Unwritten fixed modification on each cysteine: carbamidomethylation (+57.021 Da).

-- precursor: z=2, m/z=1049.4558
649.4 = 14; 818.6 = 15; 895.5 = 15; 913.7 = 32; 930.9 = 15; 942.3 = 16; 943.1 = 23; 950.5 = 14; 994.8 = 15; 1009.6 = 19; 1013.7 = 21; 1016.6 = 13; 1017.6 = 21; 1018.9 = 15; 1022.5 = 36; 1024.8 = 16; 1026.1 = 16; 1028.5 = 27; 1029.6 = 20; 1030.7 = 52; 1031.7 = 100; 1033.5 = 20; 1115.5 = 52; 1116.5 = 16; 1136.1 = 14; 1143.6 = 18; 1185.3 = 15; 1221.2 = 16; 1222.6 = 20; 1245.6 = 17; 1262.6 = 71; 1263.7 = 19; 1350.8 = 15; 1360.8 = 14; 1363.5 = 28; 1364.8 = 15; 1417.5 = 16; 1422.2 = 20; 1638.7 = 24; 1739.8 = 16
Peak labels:
ion	m/z
y6+	649.4
y9+	1028.5
y10+	1115.5
y11+	1262.6
y12+	1363.5
y14+	1638.7
y15+	1739.8
y16++	913.7
y8-H2O+	895.5
y11-NH3+	1245.6
y9+ isotope	1029.6
y10+ isotope	1116.5
y11+ isotope	1263.7
Sequence: VGDSTGW[Dioxidation]TFSDYTTWASGK (uncertain, 40%)

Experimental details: The sample originates from Ceratopteris richardii. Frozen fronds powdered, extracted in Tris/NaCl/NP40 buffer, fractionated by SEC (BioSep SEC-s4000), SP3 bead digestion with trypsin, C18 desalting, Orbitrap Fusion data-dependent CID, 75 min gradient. Proteins were subjected to digestion with trypsin. The instrument was Orbitrap Fusion. Low-resolution MS/MS; allow 0.5 m/z on fragment masses.